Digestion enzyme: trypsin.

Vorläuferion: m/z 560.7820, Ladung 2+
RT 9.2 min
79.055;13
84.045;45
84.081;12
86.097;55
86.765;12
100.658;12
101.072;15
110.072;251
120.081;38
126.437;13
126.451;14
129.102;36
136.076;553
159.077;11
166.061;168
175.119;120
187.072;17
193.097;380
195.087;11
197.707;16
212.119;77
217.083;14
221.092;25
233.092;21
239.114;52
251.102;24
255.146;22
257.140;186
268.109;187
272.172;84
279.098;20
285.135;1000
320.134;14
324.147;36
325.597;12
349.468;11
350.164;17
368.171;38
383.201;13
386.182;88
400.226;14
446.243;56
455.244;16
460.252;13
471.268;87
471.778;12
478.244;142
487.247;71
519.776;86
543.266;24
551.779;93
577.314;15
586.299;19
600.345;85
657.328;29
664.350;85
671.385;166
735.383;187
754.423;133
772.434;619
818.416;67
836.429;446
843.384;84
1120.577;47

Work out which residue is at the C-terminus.
Arginine, symbol R.

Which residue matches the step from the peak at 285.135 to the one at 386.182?
The separation is 101.047, consistent with threonine (T) at residue mass 101.048.

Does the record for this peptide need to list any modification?
Yes, this peptide has oxidation on M7.

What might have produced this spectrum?
FHTASAM(ox)AIR, 99%

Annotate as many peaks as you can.
b2 (285.14), y8-CH4SO (772.43), y8 (836.43), imm. H (110.07), y7 (735.38), a2 (257.14), y7-CH4SO (671.39), y9-H2O^2 (478.24), y1 (175.12), precursor-H2O^2 (551.78), b3 (386.18), y6-CH4SO (600.35), y6 (664.35), y9^2 (487.25), y8-H2O (818.42), imm. L/I (86.10), int. HT (239.11), imm. F (120.08), b3-H2O (368.17), y5 (577.31), int. AS (159.08)

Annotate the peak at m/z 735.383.
At m/z 735.383 the ion is y7, which denotes the last 7 residues (ASAMAIR), charge 1+.

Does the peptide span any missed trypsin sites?
Zero missed sites.

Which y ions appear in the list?
y1, y5, y6, y7, y8 and y9.

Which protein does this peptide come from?
Cytochrome P450 55A2 (SMACR_06378, A0A8S8ZM84), residues 324 to 333.